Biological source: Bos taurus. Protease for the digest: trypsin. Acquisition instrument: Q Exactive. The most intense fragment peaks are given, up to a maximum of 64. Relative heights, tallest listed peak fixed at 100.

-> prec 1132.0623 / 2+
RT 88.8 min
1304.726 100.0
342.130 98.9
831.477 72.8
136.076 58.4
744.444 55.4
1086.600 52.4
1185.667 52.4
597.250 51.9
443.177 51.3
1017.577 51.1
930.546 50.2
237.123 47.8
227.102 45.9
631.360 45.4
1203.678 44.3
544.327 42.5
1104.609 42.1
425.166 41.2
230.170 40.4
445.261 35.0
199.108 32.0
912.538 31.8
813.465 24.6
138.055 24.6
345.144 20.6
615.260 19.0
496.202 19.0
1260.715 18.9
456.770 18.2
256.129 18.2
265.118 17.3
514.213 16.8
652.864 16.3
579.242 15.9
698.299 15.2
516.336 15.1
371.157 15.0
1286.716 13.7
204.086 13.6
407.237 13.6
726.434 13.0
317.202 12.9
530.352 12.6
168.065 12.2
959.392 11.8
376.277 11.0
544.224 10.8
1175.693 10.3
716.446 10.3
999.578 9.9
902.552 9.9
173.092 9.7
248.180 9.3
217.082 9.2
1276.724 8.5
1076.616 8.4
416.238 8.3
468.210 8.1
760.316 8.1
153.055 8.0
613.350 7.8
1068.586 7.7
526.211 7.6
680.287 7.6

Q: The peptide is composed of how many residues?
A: A total of 19 residues.

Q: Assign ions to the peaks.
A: 345.144 -> y2, 959.392 -> y8, 317.202 -> b1, 445.261 -> b2, 544.327 -> b3, 631.360 -> b4, 744.444 -> b5, 831.477 -> b6, 930.546 -> b7, 1017.577 -> b8, 1104.609 -> b9, 1203.678 -> b10, 1304.726 -> b11, 613.350 -> b4-H2O, 726.434 -> b5-H2O, 813.465 -> b6-H2O, 912.538 -> b7-H2O, 1086.600 -> b9-H2O, 1185.667 -> b10-H2O, 1286.716 -> b11-H2O, 516.336 -> a3, 716.446 -> a5, 902.552 -> a7, 1076.616 -> a9, 1276.724 -> a11, 173.092 -> int. TA, 199.108 -> int. TP, 217.082 -> int. DT, 227.102 -> int. PE, 237.123 -> int. TY-CO, 265.118 -> int. TY, 342.130 -> int. PED, 443.177 -> int. TPED, 514.213 -> int. PEDTA, 615.260 -> int. PEDTAT, 136.076 -> imm(Y), 230.170 -> cleaved tag

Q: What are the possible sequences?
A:
#1 [TMT6plex]-SQVSLSVSSVTPEDTATYY (99%)

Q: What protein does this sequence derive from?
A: Ig-like domain-containing protein (LOC104968484, G3N188), residues 95 to 113; the same sequence is also encoded elsewhere (other genes: 7).

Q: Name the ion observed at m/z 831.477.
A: m/z 831.477 corresponds to b6, i.e. the first 6 residues (SQVSLS), charge 1+.

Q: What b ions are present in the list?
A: b1, b2, b3, b4, b5, b6, b7, b8, b9, b10 and b11.

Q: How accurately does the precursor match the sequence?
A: -0.3 ppm, based on a calculated m/z of 1132.0626.